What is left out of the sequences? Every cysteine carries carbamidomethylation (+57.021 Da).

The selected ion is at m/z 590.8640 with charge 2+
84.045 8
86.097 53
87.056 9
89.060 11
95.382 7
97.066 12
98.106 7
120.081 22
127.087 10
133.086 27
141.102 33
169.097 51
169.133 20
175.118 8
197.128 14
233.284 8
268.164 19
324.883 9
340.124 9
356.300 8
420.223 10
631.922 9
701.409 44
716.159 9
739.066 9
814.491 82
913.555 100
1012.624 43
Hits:
  APVVIWNLLR [99%]
Mods: none; Monoisotopic mass: 1179.7128 Da; Mass error: +0.5 ppm; Intensity explained: 73%; Bond coverage: 5 of 9; Observed mass: 1179.713 Da; Order not shown by the fragments: A1-P2, W6-L9
Fragment assignments: imm L/I (86.097) | imm N (87.056) | a2 (141.102) | b2 (169.097) | int PV-CO (169.133) | y1 (175.118) | int PV (197.128) | b3 (268.164) | y5 (701.409) | y6 (814.491) | y7 (913.555) | y8 (1012.624)

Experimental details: The specimen is from Pseudomonas aeruginosa BWHPSA046. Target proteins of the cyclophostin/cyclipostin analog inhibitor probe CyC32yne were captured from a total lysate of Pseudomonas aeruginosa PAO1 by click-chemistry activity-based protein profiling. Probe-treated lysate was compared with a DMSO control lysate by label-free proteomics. Peptides were generated by digestion with trypsin. Data acquired on Q Exactive Plus. Processing: isotope clusters collapsed and converted to charge 1; other peaks left as measured.